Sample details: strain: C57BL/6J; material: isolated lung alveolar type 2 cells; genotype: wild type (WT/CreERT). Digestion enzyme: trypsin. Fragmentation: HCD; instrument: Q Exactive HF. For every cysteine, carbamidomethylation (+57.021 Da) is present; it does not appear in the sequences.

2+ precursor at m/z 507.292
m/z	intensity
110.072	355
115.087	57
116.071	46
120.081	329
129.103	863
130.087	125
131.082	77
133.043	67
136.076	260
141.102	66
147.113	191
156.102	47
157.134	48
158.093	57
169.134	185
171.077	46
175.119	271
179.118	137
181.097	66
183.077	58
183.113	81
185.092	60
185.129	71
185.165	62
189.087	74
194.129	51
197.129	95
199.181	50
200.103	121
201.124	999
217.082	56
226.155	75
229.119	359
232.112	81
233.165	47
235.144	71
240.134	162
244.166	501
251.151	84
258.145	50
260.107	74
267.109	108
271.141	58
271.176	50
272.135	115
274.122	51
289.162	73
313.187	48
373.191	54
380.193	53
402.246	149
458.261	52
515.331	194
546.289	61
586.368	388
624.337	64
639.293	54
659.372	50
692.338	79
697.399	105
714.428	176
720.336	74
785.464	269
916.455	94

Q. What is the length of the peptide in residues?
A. It contains 9 residues.

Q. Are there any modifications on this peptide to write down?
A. Modifications to report: none.

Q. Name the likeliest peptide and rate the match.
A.
* DLAQALINR (99%)

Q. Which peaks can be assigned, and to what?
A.
158.093: y1-NH3
175.119: y1
201.124: a2
229.119: b2
271.141: int AQA
272.135: y2-NH3
289.162: y2
313.187: int LAQ
402.246: y3
515.331: y4
586.368: y5
697.399: y6-NH3
714.428: y6
785.464: y7

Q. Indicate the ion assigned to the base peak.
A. The ion observed at m/z 201.124 is a2. It represents the first 2 residues (DL), charge 1+, minus CO.

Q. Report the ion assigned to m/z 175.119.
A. m/z 175.119 corresponds to y1, i.e. the last residue (R), charge 1+.